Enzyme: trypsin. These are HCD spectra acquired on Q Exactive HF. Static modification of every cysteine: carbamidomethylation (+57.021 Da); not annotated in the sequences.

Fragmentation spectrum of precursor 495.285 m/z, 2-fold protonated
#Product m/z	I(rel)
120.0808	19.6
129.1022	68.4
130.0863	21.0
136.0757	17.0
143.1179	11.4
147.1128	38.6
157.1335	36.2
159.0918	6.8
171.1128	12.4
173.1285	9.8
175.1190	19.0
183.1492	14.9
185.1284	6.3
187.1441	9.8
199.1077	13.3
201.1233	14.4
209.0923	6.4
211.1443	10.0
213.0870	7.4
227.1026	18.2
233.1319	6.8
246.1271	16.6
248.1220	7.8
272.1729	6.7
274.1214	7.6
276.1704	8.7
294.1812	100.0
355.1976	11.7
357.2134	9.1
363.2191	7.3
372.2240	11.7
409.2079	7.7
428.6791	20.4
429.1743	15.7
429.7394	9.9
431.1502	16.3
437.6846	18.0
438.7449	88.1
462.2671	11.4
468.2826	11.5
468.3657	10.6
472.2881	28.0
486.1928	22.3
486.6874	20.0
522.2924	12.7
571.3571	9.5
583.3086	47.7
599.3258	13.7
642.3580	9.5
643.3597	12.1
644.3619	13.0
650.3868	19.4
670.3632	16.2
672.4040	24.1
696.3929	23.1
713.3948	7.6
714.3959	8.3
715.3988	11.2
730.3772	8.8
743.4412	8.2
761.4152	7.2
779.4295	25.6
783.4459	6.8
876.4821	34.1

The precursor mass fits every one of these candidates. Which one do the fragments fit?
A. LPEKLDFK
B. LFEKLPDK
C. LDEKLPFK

LPEKLDFK, labeled A. Tally of matched b and y ions: 11 for A, 3 for B and 5 for C.

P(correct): 90%
Ions assigned:
| m/z | ion |
|---|---|
| 294.1812 | y2 |
| 438.7449 | y7²⁺ |
| 129.1022 | y1-H2O |
| 583.3086 | internal PEKLD |
| 147.1128 | y1 |
| 876.4821 | y7 |
| 779.4295 | y6 |
| 696.3929 | b6 |
| 130.0863 | y1-NH3 |
| 120.0808 | imm. F |
| 650.3868 | y5 |
| 183.1492 | a2 |
| 522.2924 | y4 |
| 355.1976 | internal PEK |
| 468.2826 | b4 |
| 211.1443 | b2 |
| 429.7394 | y7-H2O²⁺ |
| 357.2134 | internal KLD |
| 730.3772 | internal PEKLDF |
| 276.1704 | y2-H2O |
| 409.2079 | y3 |
| 761.4152 | y6-H2O |